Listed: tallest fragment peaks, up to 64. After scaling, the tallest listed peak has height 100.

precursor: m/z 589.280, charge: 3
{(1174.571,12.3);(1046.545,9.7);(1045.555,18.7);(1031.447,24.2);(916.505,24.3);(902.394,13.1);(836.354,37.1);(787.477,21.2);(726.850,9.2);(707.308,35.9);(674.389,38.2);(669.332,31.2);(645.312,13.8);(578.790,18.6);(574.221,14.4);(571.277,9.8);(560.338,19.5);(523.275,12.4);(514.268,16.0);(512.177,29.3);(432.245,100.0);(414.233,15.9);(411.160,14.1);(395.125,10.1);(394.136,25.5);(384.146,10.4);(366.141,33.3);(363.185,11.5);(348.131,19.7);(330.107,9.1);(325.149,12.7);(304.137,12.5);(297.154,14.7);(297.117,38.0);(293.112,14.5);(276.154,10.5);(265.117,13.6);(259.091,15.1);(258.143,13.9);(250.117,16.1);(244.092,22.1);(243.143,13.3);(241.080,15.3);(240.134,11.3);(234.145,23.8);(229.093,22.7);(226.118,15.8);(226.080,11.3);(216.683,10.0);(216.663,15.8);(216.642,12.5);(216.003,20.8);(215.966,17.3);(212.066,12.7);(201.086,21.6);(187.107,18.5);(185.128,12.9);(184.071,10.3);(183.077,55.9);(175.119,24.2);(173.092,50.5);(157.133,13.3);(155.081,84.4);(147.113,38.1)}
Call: EANNYEEELNKPTSK (confident, 99%)
Mods: none
Formula: C74H116N20O30
Monoisotopic mass: 1764.8166 Da
Cleavages seen: 10 of 14
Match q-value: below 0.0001
Protein's organism: Bos taurus
Precursor neutral mass: 1764.818 Da
Order taken from the database: E1-A2, Y5-E6, P12-T13
Fragment assignments: y4 (432.245); b2-H2O (183.077); a2 (173.092); y6 (674.389); y1 (147.113); b3-H2O (297.117); b12-H2O^2 (707.308); y11^2 (669.332); y8 (916.505); y2 (234.145); int. NN (229.093); b2 (201.086); y7 (787.477); y5 (560.338); y9 (1045.555); y10-H2O^2 (578.790); y9-H2O^2 (514.268); y4-H2O (414.233); int. EE-H2O (241.080); int. EE (259.091); int. YE (293.112); b5-H2O (574.221); b4-H2O (411.160); int. YE-CO (265.117); int. NK (243.143); y9^2 (523.275)

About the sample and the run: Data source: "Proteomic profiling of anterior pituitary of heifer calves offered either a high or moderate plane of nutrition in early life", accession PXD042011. The sample is from Bos taurus. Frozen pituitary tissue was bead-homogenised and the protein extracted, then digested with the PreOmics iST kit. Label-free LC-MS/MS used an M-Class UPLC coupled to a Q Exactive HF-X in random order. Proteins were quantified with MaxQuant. Conditions of this sample: material: anterior pituitary; time: 21 weeks of age. The digest was prepared with trypsin. Fragmentation type: HCD.